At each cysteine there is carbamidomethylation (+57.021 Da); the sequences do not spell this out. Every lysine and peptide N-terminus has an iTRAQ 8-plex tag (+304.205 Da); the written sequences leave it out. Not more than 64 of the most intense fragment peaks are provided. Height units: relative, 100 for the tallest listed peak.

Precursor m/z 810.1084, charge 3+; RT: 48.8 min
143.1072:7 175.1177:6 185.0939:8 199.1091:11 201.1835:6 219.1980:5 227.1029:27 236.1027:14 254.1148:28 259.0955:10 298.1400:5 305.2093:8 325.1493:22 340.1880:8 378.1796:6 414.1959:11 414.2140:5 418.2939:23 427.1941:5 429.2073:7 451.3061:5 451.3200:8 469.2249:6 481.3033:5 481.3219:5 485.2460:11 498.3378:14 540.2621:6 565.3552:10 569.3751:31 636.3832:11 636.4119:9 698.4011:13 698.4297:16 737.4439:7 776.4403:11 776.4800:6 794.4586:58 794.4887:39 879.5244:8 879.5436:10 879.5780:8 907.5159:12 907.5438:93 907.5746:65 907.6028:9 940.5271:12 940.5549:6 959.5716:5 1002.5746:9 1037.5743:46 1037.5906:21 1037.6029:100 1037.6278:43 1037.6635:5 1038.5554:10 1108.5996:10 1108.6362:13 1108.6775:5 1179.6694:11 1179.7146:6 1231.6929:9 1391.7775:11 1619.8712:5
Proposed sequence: LFATGIPSSAAAPEIEAPLLR (0.99)
Mods: only the fixed ones
Monoisotopic mass: 2427.3680 Da
Protein's organism: Arachis hypogaea
Precursor neutral mass: 2427.303 Da
Residues the ladder does not order: P7-A10, E14-I15, P18-L20
Fragment annotation:
143.1072 7 none
175.1177 6 y1
185.0939 8 internal PS
199.1091 11 internal PE-CO
201.1835 6 none
219.1980 5 none
227.1029 27 internal PE
236.1027 14 none
254.1148 28 none
259.0955 10 none
298.1400 5 internal APE
305.2093 8 intact tag
325.1493 22 none
340.1880 8 internal PEI
378.1796 6 none
414.1959 11 internal PSSAA
414.2140 5 none
418.2939 23 b1
427.1941 5 none
429.2073 7 none
451.3061 5 none
451.3200 8 none
469.2249 6 internal PEIE
481.3033 5 none
481.3219 5 y4-NH3
485.2460 11 none
498.3378 14 y4
540.2621 6 internal PEIEA
565.3552 10 b2
569.3751 31 y5
636.3832 11 none
636.4119 9 b3
698.4011 13 none
698.4297 16 y6
737.4439 7 b4
776.4403 11 none
776.4800 6 none
794.4586 58 b5
794.4887 39 y7-NH3
879.5244 8 none
879.5436 10 none
879.5780 8 none
907.5159 12 none
907.5438 93 b6
907.5746 65 none
907.6028 9 none
940.5271 12 none
940.5549 6 y8
959.5716 5 none
1002.5746 9 none
1037.5743 46 none
1037.5906 21 none
1037.6029 100 y9
1037.6278 43 none
1037.6635 5 none
1038.5554 10 none
1108.5996 10 none
1108.6362 13 y10
1108.6775 5 none
1179.6694 11 y11
1179.7146 6 none
1231.6929 9 b10-H2O
1391.7775 11 b12
1619.8712 5 none

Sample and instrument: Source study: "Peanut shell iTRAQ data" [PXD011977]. The sample material stems from Arachis hypogaea. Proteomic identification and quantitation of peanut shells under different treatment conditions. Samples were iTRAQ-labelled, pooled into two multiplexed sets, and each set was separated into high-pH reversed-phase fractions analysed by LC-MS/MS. Recorded for this sample: run type: fraction series; material: shell; extract: high-pH reversed-phase peptide fraction; itraq channels: mixed treatment conditions. The protein sample was treated with trypsin for digestion. MS/MS acquired on TripleTOF 5600.